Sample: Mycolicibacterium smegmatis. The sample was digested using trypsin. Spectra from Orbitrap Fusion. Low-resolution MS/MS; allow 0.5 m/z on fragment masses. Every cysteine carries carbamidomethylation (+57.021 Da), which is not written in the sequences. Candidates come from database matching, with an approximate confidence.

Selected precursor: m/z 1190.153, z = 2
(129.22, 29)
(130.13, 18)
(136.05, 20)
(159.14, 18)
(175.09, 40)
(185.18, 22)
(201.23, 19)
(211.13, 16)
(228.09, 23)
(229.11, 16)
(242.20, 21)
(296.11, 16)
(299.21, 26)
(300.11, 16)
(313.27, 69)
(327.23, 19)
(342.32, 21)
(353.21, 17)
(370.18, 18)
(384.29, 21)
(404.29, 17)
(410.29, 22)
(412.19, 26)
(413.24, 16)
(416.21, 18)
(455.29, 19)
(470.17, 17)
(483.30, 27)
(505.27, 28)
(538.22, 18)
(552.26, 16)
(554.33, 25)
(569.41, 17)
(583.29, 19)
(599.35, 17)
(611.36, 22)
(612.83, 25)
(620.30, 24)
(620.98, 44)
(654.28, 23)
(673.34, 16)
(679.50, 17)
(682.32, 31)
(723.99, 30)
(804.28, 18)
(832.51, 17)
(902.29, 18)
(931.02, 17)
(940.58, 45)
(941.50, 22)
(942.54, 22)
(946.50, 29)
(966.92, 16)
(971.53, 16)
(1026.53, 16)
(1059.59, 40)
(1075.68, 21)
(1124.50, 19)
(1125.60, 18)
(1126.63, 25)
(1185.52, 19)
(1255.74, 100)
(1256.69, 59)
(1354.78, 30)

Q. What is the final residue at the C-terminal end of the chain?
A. The residue is arginine (R).

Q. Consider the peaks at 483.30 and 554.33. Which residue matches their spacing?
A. A difference of 71.03 is observed; it matches alanine (A), residue mass 71.04.

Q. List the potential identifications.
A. AIQVAAGAASGQVPVLGGVIDTGTAR (99%)

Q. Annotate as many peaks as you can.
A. y1 +R = 175.09, y4 +GTA = 404.29, y5 +T = 505.27, y6 +D = 620.30, y8 +VI = 832.51, y10 +GG = 946.50, y11 +L = 1059.59, y13 +PV = 1255.74, y14 +V = 1354.78, b2 +AI = 185.18, b3 +Q = 313.27, b4 +V = 412.19, b5 +A = 483.30, b6 +A = 554.33, b7 +G = 611.36, b8 +A = 682.32, b13 = 1124.50, y2-H2O = 228.09, b3-NH3 = 296.11, a4 = 384.29, a5 = 455.29, a7 = 583.29, y13 isotope = 1256.69

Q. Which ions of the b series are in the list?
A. b2, b3, b4, b5, b6, b7, b8 and b13.

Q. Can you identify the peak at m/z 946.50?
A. The peak at m/z 946.50 is assigned to y10, which represents the last 10 residues (GGVIDTGTAR), charge 1+.

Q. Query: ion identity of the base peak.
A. That peak, m/z 1255.74, is y13: the last 13 residues (PVLGGVIDTGTAR), charge 1+.